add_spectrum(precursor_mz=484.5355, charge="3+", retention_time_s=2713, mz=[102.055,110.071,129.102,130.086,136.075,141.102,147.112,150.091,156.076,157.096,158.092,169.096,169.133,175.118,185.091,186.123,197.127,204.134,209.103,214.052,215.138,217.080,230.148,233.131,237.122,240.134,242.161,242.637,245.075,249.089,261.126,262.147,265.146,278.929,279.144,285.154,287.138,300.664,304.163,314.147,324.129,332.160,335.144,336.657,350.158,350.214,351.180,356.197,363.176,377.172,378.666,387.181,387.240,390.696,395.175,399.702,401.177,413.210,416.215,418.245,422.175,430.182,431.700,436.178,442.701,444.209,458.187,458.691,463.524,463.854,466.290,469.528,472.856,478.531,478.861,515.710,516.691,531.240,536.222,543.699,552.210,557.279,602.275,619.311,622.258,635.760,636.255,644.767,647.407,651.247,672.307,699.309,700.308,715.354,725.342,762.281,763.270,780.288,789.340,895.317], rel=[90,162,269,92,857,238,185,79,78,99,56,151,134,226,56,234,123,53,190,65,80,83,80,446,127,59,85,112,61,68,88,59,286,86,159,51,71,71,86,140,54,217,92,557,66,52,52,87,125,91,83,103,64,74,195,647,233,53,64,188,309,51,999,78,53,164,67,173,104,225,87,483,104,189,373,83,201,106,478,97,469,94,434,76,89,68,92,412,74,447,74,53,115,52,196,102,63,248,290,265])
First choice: YK[Carbamidomethyl]AHDEDNSC[Carbamidomethyl]R (prob. 85%); or [Carbamidomethyl]-YKAHDEDNSC[Carbamidomethyl]R (prob. 5%)
PTMs: carbamidomethylation on K2 and carbamidomethylation on C10
Molecular formula: C57H86N20O23S
Calculated mass: 1450.5895 Da
Backbone bonds with an ion: 9 of 10
Precursor neutral mass: 1450.585 Da
Order not fixed by the main ion series: S9-C10
Fragment assignments for the leading candidate: E immonium (102.055), H immonium (110.071), Y immonium (136.075), y(1)-NH3+ (158.092), y(1)+ (175.118), int AH (209.103), int DE-CO (217.080), int DE (245.075), b(4)++ (279.144), int AHD (324.129), b(2)-NH3+ (332.160), b(5)++ (336.657), b(6)++ (401.177), y(3)+ (422.175), y(10)+++ (430.182), b(7)++ (458.691), parent-H2O+++ (478.531), parent-NH3+++ (478.861), b(8)++ (515.710), y(8)++ (516.691), y(4)+ (536.222), y(9)-NH3++ (543.699), y(9)++ (552.210), b(4)+ (557.279), y(10)-H2O++ (635.760), y(10)-NH3++ (636.255), y(10)++ (644.767), y(5)+ (651.247), b(5)+ (672.307), y(6)-H2O+ (762.281), y(6)-NH3+ (763.270), y(6)+ (780.288), y(7)+ (895.317)

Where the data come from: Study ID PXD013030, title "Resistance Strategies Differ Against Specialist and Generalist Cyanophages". The sample: organism: Synechococcus; treatment: cyanophage infection. The digestion used trypsin. Data were collected with HCD fragmentation on Q Exactive.